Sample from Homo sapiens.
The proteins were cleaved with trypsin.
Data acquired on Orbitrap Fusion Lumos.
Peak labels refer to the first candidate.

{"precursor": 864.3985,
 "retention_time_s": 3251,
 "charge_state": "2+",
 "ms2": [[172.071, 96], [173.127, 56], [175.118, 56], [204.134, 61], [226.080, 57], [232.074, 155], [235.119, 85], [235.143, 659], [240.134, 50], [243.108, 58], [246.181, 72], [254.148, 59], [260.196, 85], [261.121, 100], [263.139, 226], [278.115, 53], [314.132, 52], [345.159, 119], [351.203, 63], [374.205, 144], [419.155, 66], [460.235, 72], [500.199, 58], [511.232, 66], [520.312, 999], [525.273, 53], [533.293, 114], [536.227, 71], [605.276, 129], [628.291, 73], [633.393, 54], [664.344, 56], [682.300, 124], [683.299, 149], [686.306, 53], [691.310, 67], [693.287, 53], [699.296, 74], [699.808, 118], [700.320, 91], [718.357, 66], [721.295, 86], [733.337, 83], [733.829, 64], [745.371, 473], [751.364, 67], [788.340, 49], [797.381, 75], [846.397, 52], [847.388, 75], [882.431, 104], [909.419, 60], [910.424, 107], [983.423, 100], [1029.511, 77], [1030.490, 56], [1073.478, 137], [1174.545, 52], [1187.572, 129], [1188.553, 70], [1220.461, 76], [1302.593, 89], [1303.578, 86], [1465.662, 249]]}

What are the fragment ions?
  246.181 y(2)+
  533.293 y(5)+
  745.371 y(7)+
  882.431 y(8)+
  1029.511 y(9)+
  1187.572 y(11)+
  1302.593 y(12)+
  1465.662 y(13)+
  733.337 y(13)++
  263.139 b(2)+
  699.296 b(6)+
  983.423 b(8)+
  235.143 a(2)+
  314.132 internal PDT
  500.199 internal PDTGE
  628.291 internal PDTGEK

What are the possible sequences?
  YVYDSAFHPDTGEKV (confidence 99%)

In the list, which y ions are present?
y2, y5, y7, y8, y9, y11, y12 and y13.

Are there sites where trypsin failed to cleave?
The sequence shows 1: after K14.

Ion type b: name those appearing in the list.
b2, b6 and b8.